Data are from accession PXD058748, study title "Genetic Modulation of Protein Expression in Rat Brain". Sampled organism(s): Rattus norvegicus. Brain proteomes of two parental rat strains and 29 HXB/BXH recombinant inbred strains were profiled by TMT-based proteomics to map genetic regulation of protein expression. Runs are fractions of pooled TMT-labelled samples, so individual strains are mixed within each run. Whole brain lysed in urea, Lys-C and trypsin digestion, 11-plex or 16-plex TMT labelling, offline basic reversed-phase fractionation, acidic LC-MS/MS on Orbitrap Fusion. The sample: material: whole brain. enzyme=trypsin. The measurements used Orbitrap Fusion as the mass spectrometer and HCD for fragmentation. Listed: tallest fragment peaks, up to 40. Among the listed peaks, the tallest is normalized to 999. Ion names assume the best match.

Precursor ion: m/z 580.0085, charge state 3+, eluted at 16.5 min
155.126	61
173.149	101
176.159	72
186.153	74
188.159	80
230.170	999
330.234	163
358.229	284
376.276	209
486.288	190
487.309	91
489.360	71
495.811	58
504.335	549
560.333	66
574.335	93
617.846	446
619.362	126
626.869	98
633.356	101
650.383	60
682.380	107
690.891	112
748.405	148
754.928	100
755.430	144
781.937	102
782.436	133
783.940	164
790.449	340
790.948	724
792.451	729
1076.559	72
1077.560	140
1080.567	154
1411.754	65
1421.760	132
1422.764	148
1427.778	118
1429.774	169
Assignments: 376.28 [y1]; 504.34 [y2]; 619.36 [y3]; 748.41 [y4]; 626.87 [y6^2+]; 358.23 [b1]; 486.29 [b2]; 633.36 [b3]; 495.81 [b4^2+]; 560.33 [b5^2+]; 617.85 [b6^2+]; 487.31 [y2-17]; 682.38 [y7-17^2+]; 330.23 [a1]; 574.34 [p-17^3+]; 230.17 [tag ion]
Peptide call: [TMT6plex]-QQFK[TMT6plex]EDQK[TMT6plex], probability 99%
Calculated mass: 1737.0030 Da | Precursor mass error: +0.4 ppm | Cleavages seen: 7 of 7 | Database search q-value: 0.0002 | Order not shown by the fragments: none